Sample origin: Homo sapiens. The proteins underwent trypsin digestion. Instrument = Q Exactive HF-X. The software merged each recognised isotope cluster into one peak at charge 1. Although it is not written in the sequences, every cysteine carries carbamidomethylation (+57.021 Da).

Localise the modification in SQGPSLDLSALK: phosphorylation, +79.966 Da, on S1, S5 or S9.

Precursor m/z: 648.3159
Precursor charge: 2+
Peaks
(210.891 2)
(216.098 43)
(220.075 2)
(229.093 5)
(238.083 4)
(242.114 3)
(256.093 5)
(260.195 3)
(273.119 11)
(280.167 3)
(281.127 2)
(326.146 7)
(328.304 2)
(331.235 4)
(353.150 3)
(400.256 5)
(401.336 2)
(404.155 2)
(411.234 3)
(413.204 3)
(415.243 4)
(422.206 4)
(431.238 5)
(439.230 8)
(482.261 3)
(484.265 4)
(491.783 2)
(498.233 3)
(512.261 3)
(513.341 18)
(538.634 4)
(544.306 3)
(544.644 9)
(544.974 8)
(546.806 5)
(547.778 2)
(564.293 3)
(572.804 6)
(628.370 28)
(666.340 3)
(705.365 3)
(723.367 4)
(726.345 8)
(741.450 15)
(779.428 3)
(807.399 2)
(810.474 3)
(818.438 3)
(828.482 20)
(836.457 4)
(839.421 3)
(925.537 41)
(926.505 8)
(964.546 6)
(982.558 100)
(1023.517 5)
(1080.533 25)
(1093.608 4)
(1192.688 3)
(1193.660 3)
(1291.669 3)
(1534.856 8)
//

It is S9, and not S5, that fits y4 at 498.233, y6 at 726.345 and y7 at 839.421. b2 at 216.098, b3 at 273.119 and y10 at 1080.533 will fit S9 but will not fit S1. The site is S9: SQGPSLDLS[Phospho]ALK.

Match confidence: very strong
Peak assignments: b2 at 216.098 | int. GPS at 242.114 | b3-NH3 at 256.093 | y2 at 260.195 | b3 at 273.119 | y3 at 331.235 | b4-NH3 at 353.150 | y4-H3PO4 at 400.256 | int. PSLD at 413.204 | y10-H3PO4²⁺ at 491.783 | y4 at 498.233 | y9²⁺ at 512.261 | y5-H3PO4 at 513.341 | y6-H3PO4 at 628.370 | y6 at 726.345 | y7-H3PO4 at 741.450 | y8-H3PO4 at 828.482 | y7 at 839.421 | y9-H3PO4 at 925.537 | y10-H3PO4 at 982.558 | y9 at 1023.517 | y10 at 1080.533